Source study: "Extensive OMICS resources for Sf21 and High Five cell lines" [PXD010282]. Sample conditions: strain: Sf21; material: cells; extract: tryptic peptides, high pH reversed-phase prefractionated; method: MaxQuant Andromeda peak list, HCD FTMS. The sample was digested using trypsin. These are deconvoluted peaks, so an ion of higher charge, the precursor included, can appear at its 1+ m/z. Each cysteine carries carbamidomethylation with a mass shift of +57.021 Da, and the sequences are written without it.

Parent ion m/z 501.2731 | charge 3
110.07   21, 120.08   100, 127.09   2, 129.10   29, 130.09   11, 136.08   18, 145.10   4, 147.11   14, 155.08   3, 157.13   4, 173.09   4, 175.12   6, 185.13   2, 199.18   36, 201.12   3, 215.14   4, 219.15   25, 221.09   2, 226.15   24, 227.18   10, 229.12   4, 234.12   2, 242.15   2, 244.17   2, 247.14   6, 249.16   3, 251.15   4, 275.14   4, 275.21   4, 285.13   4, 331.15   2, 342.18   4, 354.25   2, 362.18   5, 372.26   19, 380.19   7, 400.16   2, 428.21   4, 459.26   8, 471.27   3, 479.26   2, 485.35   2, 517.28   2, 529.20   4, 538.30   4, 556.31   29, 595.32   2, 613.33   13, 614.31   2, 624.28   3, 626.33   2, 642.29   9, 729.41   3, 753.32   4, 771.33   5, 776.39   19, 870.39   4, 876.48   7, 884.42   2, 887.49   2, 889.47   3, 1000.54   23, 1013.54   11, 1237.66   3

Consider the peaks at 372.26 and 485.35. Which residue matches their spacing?
Between the peaks lies a gap of 113.09, matching leucine or isoleucine (L/I), for which the residue mass is 113.08.

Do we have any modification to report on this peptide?
None to report.

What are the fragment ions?
110.07 → immonium H
120.08 → immonium F
129.10 → y1-H2O
130.09 → y1-NH3
147.11 → y1
201.12 → int(VE-CO)
219.15 → a2
226.15 → int(PK)
229.12 → int(VE)
247.14 → b2
251.15 → int(LH)
275.21 → y2
285.13 → int(HF)
354.25 → y3-H2O
362.18 → int(ELH-H2O)
372.26 → y3
380.19 → int(ELH)
400.16 → int(HFD)
479.26 → int(VELH)
485.35 → y4
529.20 → int(HFDE)
614.31 → b10++
626.33 → b5
729.41 → y6
876.48 → y7
1013.54 → y8
1237.66 → y10-H2O

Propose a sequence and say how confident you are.
  FVELHFDEIPKK (0.99)